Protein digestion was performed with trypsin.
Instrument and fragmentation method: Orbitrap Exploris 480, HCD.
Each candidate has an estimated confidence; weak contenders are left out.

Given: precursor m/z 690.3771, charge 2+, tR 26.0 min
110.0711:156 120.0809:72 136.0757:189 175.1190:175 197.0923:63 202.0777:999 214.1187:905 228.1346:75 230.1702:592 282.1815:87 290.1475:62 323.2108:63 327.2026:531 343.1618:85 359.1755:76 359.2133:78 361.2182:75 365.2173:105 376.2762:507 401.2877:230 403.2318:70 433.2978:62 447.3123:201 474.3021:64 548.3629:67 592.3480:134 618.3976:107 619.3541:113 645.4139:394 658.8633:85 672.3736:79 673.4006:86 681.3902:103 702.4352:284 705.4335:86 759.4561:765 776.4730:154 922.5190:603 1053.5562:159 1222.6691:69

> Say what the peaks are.
| m/z | ion |
|---|---|
| 376.2762 | y1 +K[+229.1629] |
| 447.3123 | y2 +A |
| 548.3629 | y3 +T |
| 645.4139 | y4 +P |
| 702.4352 | y5 +G |
| 759.4561 | y6 +G |
| 922.5190 | y7 +Y |
| 1053.5562 | y8 +M |
| 214.1187 | b2 +VN |
| 327.2026 | b3 +L |
| 197.0923 | b2-NH3 |
| 228.1346 | int(NL) |
| 359.1755 | int(NLM) |
| 136.0757 | immonium Y |
| 230.1702 | whole tag |

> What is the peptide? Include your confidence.
VNLMYGGPTAK[+229.1629]
Confidence: high, 90%

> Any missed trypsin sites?
Zero missed sites.

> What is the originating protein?
MCE family protein (EU348_13330, A0A411DP20, Chryseobacterium indologenes), residues 113 to 123.